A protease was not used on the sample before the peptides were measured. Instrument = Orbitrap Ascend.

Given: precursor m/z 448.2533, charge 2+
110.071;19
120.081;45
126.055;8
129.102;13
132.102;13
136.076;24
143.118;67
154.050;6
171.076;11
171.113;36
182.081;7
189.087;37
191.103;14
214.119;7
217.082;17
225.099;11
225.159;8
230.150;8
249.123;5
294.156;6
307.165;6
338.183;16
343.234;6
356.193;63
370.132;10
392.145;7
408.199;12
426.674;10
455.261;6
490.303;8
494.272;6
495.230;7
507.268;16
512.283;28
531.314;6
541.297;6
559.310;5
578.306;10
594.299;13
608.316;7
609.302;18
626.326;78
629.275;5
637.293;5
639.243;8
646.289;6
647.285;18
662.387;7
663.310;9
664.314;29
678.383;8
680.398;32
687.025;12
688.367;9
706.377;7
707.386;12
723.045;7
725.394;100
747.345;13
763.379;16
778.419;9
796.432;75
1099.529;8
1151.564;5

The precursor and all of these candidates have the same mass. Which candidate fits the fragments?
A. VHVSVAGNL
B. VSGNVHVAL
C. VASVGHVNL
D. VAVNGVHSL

Candidate D. Matched b and y fragment ions: 2 for A, 3 for B, 4 for C and 8 for D.

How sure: 0.99
Fragment annotation:
| m/z | ion |
|---|---|
| 110.07 | imm H |
| 132.10 | y1 |
| 143.12 | a2 |
| 171.11 | b2 |
| 214.12 | VN internal |
| 225.10 | HS internal |
| 294.16 | GVH internal |
| 338.18 | y3-H2O |
| 356.19 | y3 |
| 408.20 | NGVH internal |
| 455.26 | y4 |
| 494.27 | y5-H2O |
| 512.28 | y5 |
| 608.32 | y6-H2O |
| 609.30 | y6-NH3 |
| 626.33 | y6 |
| 707.39 | y7-H2O |
| 725.39 | y7 |
| 778.42 | y8-H2O |
| 796.43 | y8 |